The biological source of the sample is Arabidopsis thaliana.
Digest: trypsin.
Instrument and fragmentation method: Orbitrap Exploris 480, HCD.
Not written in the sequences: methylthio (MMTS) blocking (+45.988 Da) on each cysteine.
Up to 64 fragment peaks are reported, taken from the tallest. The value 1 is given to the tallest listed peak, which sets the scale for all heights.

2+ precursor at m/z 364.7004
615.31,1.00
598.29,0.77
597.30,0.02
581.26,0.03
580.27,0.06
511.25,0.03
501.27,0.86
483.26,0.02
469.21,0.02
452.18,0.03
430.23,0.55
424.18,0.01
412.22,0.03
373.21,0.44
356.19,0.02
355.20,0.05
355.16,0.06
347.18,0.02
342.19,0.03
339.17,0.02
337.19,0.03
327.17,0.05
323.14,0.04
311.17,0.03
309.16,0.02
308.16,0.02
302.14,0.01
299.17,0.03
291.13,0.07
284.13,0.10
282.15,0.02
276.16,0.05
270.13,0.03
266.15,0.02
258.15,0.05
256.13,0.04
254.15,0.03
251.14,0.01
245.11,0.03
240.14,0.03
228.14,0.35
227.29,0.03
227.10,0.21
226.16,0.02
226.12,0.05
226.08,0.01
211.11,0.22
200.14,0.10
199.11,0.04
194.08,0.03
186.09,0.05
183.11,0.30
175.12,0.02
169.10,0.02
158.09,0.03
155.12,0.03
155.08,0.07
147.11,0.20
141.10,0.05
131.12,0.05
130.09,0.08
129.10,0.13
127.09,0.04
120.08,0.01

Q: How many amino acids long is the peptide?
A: Number of residues: 7.

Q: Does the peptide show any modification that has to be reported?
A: No, none to report.

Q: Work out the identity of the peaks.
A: {"615.31": "y(6)+", "501.27": "y(5)+", "598.29": "y(6)-NH3+", "430.23": "y(4)+", "373.21": "y(3)+", "228.14": "b(2)+", "211.11": "b(2)-NH3+", "227.10": "int(PE)", "147.11": "y(1)+", "129.10": "y(1)-H2O+", "200.14": "a(2)+", "284.13": "int(GPE)", "130.09": "y(1)-NH3+", "155.08": "int(GP)", "355.16": "int(AGPE)", "186.09": "int(NA)", "276.16": "y(2)+", "226.12": "int(AGP)", "258.15": "y(2)-H2O+", "355.20": "y(3)-H2O+", "199.11": "int(PE-CO)", "127.09": "int(GP-CO)", "158.09": "int(NA-CO)", "412.22": "y(4)-H2O+", "299.17": "b(3)+", "282.15": "b(3)-NH3+", "597.30": "y(6)-H2O+", "339.17": "b(4)-NH3+", "483.26": "y(5)-H2O+", "356.19": "b(4)+", "308.16": "y(6)++", "251.14": "y(5)++"}

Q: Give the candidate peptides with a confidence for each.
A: LNAGPEK
Confidence in the match: 99%
Not ruled out: nothing close

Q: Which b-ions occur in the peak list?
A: b2, b3 and b4.

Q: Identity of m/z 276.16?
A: m/z 276.16 is assigned as y(2)+, that is, the last 2 residues (EK), charge 1+.